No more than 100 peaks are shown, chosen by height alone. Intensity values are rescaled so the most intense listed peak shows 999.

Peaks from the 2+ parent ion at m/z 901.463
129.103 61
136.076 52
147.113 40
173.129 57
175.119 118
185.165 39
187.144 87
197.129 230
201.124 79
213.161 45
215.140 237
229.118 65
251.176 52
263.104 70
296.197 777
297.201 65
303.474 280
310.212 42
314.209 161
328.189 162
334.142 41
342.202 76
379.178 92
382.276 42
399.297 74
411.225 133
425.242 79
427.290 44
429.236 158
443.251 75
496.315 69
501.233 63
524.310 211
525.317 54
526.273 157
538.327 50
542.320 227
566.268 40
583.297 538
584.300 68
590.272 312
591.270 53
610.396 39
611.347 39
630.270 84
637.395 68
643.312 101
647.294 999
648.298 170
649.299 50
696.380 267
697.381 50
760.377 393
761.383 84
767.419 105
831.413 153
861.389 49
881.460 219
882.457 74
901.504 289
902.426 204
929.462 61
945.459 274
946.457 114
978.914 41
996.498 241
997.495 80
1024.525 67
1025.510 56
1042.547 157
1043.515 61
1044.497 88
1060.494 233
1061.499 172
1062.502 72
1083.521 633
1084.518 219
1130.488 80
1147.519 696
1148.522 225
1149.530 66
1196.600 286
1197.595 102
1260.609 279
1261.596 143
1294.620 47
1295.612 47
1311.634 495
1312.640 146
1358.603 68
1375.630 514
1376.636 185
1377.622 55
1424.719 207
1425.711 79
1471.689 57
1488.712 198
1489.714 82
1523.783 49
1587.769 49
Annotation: 175.119: y(1) +R, 379.178: y(3) +GM(ox), 590.272: y(5) +PN, 647.294: y(6) +G, 760.377: y(7) +L, 831.413: y(8) +A, 945.459: y(9) +N, 1060.494: y(10) +D, 1147.519: y(11) +S, 1260.609: y(12) +L, 1375.630: y(13) +D, 1488.712: y(14) +L, 1587.769: y(15) +V, 215.140: b(2) +LT, 314.209: b(3) +V, 427.290: b(4) +L, 542.320: b(5) +D, 1042.547: b(10), 526.273: y(5)-64, 583.297: y(6)-64, 630.270: y(6)-17, 696.380: y(7)-64, 767.419: y(8)-64, 881.460: y(9)-64, 1083.521: y(11)-64, 1130.488: y(11)-17, 1196.600: y(12)-64, 1311.634: y(13)-64, 1358.603: y(13)-17, 1424.719: y(14)-64, 1471.689: y(14)-17, 1523.783: y(15)-64, 197.129: b(2)-18, 296.197: b(3)-18, 524.310: b(5)-18, 637.395: b(6)-18, 1024.525: b(10)-18, 1025.510: b(10)-17, 187.144: a(2), 399.297: a(4), 173.129: int TV-28, 185.165: int VL-28, 201.124: int TV, 213.161: int VL, 229.118: int LD, 328.189: int VLD, 342.202: int LDL, 429.236: int TVLD, 297.201: b(3)-18 isotope, 525.317: b(5)-18 isotope, 584.300: y(6)-64 isotope, 591.270: y(5) isotope, 648.298: y(6) isotope, 649.299: y(6) 2nd isotope, 697.381: y(7)-64 isotope, 761.383: y(7) isotope, 882.457: y(9)-64 isotope, 946.457: y(9) isotope, 1061.499: y(10) isotope, 1062.502: y(10) 2nd isotope, 1084.518: y(11)-64 isotope, 1148.522: y(11) isotope, 1149.530: y(11) 2nd isotope, 1197.595: y(12)-64 isotope, 1312.640: y(13)-64 isotope, 1376.636: y(13) isotope, 1425.711: y(14)-64 isotope, 1489.714: y(14) isotope
Ranked matches: {"LTVLDLSDNALGPNGM(ox)R": 0.99}
Molecular formula: C75H128N22O27S; Share of listed intensity explained: 82%; Bond coverage: 13 of 16; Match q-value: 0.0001; Order not shown by the fragments: L1-T2, P13-N14, G15-M16

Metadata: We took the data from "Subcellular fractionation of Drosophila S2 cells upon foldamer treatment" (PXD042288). organism=Drosophila melanogaster. The study examines how synthetic foldamers that mimic double-stranded DNA affect the chromatin-bound proteome, with a focus on interference with the origin recognition complex. Drosophila cells were grown with 10 µM foldamer or without foldamer for 48 h, then separated into subcellular fractions for proteomic comparison. Conditions of this sample: material: cultured cells; medium: Schneider's Drosophila medium; time: 48 h. The enzyme used for digestion was trypsin. For these measurements the instrument was Q Exactive HF and fragmentation was done by HCD.